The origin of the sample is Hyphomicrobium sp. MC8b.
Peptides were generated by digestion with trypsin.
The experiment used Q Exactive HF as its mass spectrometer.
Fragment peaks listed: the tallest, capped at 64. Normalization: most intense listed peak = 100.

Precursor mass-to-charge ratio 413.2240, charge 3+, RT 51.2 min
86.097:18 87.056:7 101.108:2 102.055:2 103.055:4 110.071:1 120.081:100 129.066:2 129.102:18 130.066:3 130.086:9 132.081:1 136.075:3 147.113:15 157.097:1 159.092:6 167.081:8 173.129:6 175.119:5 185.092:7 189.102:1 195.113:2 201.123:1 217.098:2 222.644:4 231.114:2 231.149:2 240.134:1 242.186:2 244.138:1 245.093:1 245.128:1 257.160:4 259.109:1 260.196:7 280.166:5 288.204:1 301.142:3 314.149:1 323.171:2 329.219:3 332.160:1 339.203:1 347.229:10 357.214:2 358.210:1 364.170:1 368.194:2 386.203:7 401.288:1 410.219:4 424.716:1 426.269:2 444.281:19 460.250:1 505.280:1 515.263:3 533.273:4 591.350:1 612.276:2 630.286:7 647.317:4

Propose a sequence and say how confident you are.
* KGAEFNFPSLK, 0.99

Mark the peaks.
| m/z | ion |
|---|---|
| 86.10 | imm(L/I) |
| 87.06 | imm(N) |
| 101.11 | a1 |
| 102.06 | imm(E) |
| 120.08 | b3-H2O²⁺ |
| 129.07 | int. GA |
| 129.10 | y1-H2O |
| 130.09 | y1-NH3 |
| 147.11 | y1 |
| 173.13 | int. SL-CO |
| 185.09 | b4-NH3²⁺ |
| 201.12 | int. SL |
| 222.64 | y4²⁺ |
| 240.13 | b3-NH3 |
| 242.19 | y2-H2O |
| 245.13 | int. FP |
| 257.16 | b3 |
| 260.20 | y2 |
| 314.15 | int. FPS-H2O |
| 329.22 | y3-H2O |
| 332.16 | int. FPS |
| 347.23 | y3 |
| 358.21 | a4 |
| 368.19 | b4-H2O |
| 386.20 | b4 |
| 426.27 | y4-H2O |
| 444.28 | y4 |
| 505.28 | a5 |
| 515.26 | b5-H2O |
| 533.27 | b5 |
| 591.35 | y5 |
| 630.29 | b6-NH3 |
| 647.32 | b6 |

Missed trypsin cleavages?
Yes: after K1 (1 in all).

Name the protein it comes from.
methylmalonate-semialdehyde dehydrogenase (CoA acylating) (SAMN04488557_1916, A0A1I7NF76, Hyphomicrobium facile), residues 488 to 498.

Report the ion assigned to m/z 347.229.
The peak at m/z 347.229 comes from y3, that is, the last 3 residues (SLK), charge 1+.

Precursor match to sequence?
The expected m/z is 413.2240, making the error -0.1 ppm.